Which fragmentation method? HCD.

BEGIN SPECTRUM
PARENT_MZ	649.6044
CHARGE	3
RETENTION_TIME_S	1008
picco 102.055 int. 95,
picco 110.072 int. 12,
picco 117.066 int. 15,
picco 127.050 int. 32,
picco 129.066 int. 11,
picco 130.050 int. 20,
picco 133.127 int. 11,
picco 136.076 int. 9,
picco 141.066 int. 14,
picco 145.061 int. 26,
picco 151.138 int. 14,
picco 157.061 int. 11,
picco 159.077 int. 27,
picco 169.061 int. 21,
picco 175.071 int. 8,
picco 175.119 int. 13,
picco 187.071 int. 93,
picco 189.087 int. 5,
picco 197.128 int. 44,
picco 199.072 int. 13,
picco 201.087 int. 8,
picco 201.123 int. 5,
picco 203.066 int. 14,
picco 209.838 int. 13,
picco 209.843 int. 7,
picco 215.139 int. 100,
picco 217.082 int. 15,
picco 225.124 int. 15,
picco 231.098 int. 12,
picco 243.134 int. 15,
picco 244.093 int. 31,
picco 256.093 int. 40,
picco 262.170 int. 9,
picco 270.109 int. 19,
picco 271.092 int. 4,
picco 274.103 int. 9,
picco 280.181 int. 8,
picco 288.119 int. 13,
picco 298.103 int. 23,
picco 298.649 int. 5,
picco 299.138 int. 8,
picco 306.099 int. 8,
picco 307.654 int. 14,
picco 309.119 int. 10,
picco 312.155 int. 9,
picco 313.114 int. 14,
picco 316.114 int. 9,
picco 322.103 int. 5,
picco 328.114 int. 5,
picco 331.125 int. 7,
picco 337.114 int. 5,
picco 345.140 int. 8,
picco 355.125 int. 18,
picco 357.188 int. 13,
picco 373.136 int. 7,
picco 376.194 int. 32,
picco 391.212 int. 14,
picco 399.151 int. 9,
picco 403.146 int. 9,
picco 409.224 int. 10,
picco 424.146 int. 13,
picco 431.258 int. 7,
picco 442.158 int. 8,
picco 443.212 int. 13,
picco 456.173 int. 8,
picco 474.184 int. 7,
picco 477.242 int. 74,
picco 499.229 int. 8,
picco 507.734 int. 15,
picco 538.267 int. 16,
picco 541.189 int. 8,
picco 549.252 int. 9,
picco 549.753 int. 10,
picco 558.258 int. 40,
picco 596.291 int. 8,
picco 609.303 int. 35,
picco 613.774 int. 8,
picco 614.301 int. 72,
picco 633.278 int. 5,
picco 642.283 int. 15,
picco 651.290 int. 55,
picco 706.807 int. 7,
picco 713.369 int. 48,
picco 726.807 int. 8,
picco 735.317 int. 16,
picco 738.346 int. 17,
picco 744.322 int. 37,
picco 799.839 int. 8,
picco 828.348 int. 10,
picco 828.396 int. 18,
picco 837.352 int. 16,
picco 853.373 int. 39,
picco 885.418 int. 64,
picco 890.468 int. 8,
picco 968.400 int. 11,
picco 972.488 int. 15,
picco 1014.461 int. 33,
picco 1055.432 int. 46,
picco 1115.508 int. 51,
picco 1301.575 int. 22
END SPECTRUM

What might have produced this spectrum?
GSEGEGEGETEGDVHTSNR
P(correct): 0.99

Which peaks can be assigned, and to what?
immonium E: 102.06
internal EG: 187.07
y4: 477.24
y5: 614.30
y8: 885.42
y12 2+: 651.29
y10: 1115.51
y6: 713.37
y10 2+: 558.26
b3-H2O: 256.09
y14 2+: 744.32
y9: 1014.46
b2-H2O: 127.05
y3: 376.19
internal GEG: 244.09
internal EG-CO: 159.08
b2: 145.06
internal EGE-H2O: 298.10
y12: 1301.58
internal EG-H2O: 169.06
internal GET-H2O: 270.11
y7: 828.40
y14-H2O 2+: 735.32
y16 2+: 837.35
a2: 117.07
y12-H2O 2+: 642.28
y9 2+: 507.73
internal SE: 217.08
y5 2+: 307.65
b4-H2O: 313.11
y1: 175.12
internal SE-H2O: 199.07
internal GET: 288.12
y6 2+: 357.19
y8 2+: 443.21
immonium H: 110.07
internal ET: 231.10
y10-H2O 2+ isotope: 549.75
y16-H2O 2+: 828.35
internal EGE: 316.11
b3: 274.10
y10-H2O 2+: 549.25
internal SEGE: 403.15
y5-NH3 2+: 299.14
y5-H2O: 596.29
y15-H2O 2+: 799.84
b5-H2O: 442.16
y11-H2O 2+: 613.77
internal EGEG: 373.14
y13-H2O 2+: 706.81
b4: 331.13
internal TS: 189.09
y5-H2O 2+: 298.65